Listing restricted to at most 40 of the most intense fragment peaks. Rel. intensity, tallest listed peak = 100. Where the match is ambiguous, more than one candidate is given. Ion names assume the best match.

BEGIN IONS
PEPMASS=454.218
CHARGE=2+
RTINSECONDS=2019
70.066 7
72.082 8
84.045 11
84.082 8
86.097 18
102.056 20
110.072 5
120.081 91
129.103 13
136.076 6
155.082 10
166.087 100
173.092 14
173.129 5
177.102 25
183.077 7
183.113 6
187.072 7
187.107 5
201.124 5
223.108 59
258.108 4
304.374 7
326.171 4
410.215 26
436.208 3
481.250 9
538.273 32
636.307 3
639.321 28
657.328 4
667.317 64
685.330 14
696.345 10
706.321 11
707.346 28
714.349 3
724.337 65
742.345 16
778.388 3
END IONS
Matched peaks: {"y1 +F": 166.087, "y2 +G": 223.108, "y6": 636.307, "y7 +A": 707.346, "y8 +A": 778.388, "b7": 685.330, "b8 +G": 742.345, "b2-H2O": 183.077, "b4-H2O": 410.215, "b5-H2O": 481.250, "b6-H2O": 538.273, "b7-H2O": 667.317, "b8-H2O": 724.337, "a1": 102.056, "a2": 173.092, "int. GE": 187.072, "int. AGE": 258.108, "immonium E-H2O": 84.045, "immonium F": 120.081}
Sequence: EAARAGEGF (prob. 0.99)
Modifications: none | Elemental formula: C38H58N12O14 | Calculated monoisotopic mass: 906.4195 Da | Matched intensity: 75% | Bonds covered: 5 of 8 | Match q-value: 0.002 | Source protein: PDZ domain-containing protein 8 (PDZD8, Q8NEN9) | Protein positions: 37-45 | Observed mass: 906.421 Da | Order not fixed by the main ion series: R4-E7

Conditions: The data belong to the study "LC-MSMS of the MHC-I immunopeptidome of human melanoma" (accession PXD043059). The origin of the sample is Homo sapiens. Experimental condition: extract: MHC class I immunoprecipitated peptides. These are peptides measured without any protease digest. MS used: orbitrap.